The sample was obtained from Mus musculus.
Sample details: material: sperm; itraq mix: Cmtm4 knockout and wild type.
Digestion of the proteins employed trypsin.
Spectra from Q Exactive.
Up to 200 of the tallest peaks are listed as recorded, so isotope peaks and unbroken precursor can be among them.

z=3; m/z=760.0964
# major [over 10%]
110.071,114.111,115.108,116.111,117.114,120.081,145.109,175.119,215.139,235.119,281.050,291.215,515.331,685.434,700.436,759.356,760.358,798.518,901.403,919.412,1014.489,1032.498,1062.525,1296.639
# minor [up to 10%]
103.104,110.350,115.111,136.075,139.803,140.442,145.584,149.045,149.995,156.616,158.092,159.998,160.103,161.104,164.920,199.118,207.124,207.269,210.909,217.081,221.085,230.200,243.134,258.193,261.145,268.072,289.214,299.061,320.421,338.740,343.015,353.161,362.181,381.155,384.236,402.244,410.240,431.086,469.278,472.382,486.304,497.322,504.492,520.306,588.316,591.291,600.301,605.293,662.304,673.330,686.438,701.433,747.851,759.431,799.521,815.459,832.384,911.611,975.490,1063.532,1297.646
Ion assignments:
m/z 175.119: y1+
m/z 486.304: y4+
m/z 700.436: y6+
m/z 815.459: y7+
m/z 975.490: y8+
m/z 1062.525: y9+
m/z 600.301: y10++
m/z 1296.639: y11+
m/z 258.193: b1+
m/z 402.244: b3+
m/z 515.331: b4+
m/z 685.434: b6+
m/z 798.518: b7+
m/z 911.611: b8+
m/z 158.092: y1-NH3+
m/z 469.278: y4-NH3+
m/z 591.291: y10-H2O++
m/z 384.236: b3-H2O+
m/z 497.322: b4-H2O+
m/z 230.200: a1+
m/z 207.124: internal-PH-CO
m/z 215.139: internal-TL
m/z 217.081: internal-DT
m/z 235.119: internal-PH
m/z 110.071: H immonium
m/z 145.109: cleaved tag
m/z 114.111: reporter ion
m/z 115.108: reporter ion
m/z 115.111: reporter ion
m/z 116.111: reporter ion
m/z 117.114: reporter ion
m/z 686.438: b6+ 13C
m/z 701.433: y6+ 13C
m/z 799.521: b7+ 13C
m/z 1063.532: y9+ 13C
m/z 1297.646: y11+ 13C
Best candidate: (itraq4)-IGSLLGLLAPHSC(cam)DTLPTIR 0.99
Formula: C98[13C]3H172N27[15N]O29S; Theoretical neutral mass: 2277.2637 Da; From protein: Maestro heat-like repeat-containing protein family member 2B (Mroh2b, Q7M6Y6); Location: 924-943; Neutral mass: 2277.267 Da